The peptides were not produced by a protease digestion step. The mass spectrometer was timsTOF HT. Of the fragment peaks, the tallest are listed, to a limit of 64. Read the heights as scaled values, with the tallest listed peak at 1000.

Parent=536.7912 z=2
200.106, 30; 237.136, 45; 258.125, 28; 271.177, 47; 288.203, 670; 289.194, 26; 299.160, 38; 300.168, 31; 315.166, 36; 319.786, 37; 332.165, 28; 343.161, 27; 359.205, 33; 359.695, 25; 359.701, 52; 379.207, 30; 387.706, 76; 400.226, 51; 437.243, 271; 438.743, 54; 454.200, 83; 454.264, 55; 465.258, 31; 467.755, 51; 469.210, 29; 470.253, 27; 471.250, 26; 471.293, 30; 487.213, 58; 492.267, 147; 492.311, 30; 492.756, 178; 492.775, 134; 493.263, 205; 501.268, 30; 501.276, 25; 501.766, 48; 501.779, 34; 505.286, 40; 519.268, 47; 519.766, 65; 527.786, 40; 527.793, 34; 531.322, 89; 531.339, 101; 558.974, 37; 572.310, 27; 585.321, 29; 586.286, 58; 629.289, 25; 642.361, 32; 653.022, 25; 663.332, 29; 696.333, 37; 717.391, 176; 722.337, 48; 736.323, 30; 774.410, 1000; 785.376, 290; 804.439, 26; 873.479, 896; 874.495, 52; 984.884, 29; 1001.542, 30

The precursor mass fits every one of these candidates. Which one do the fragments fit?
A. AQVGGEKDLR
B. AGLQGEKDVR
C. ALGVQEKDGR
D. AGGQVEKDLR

A. Matched b and y fragment ions: 12 for A, 2 for B, 2 for C and 5 for D.

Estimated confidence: high
Peak annotations: b2 (200.106), a3 (271.177), y2 (288.203), int(GEK) (315.166), int(VGGE) (343.161), y6++ (359.205), y7++ (387.706), y8++ (437.243), y9-H2O++ (492.267), y9-NH3++ (492.756), y9++ (501.276), p-H2O++ (527.786), y4 (531.322), y5-H2O (642.361), y6 (717.391), y7 (774.410), b8 (785.376), y8 (873.479), y9 (1001.542)